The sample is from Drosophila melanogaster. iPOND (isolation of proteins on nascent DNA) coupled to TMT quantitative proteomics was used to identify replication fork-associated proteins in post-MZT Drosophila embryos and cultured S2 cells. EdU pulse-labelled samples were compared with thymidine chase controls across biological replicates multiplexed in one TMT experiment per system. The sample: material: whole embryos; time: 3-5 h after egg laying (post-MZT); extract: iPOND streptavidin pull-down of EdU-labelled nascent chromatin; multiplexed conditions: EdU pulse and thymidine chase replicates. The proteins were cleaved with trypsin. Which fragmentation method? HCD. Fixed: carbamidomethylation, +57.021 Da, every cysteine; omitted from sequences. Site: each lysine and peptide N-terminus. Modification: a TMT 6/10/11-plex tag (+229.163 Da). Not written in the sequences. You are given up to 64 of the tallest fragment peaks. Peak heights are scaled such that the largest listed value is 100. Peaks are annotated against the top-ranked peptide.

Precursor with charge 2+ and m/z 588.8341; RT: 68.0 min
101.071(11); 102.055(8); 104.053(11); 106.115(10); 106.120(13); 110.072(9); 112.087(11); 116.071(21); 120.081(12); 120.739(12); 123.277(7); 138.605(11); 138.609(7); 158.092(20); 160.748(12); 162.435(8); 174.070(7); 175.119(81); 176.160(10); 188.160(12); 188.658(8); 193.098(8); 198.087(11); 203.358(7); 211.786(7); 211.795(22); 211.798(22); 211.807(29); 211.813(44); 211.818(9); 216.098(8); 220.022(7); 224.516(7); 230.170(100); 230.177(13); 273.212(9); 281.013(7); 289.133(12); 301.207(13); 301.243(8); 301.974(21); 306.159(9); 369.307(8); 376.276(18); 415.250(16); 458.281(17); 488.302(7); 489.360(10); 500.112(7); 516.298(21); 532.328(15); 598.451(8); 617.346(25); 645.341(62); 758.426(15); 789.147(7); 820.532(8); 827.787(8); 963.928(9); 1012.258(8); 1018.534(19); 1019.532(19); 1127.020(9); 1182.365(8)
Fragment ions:
| m/z | ion |
|---|---|
| 230.170 | whole tag |
| 175.119 | y1 |
| 645.341 | b4 |
| 617.346 | a4 |
| 516.298 | b3 |
| 158.092 | y1-NH3 |
| 415.250 | b2 |
| 758.426 | b5 |
| 532.328 | y4 |
| 301.207 | b1 |
| 289.133 | y2-NH3 |
| 112.087 | imm. R-NH3 |
| 104.053 | imm. M |
| 306.159 | y2 |
| 273.212 | a1 |
| 102.055 | imm. E |
| 488.302 | a3 |
Sequence: ANTEILMR 99%
Modified residues: only the fixed ones
Chemical formula: C47[13C]4H90N13[15N]O15S
Calculated monoisotopic mass: 1175.6535 Da
Matched intensity: 44%
Bond coverage: 7 of 7
Organism: Drosophila melanogaster
Precursor neutral mass: 1175.654 Da
Order not fixed by the main ion series: none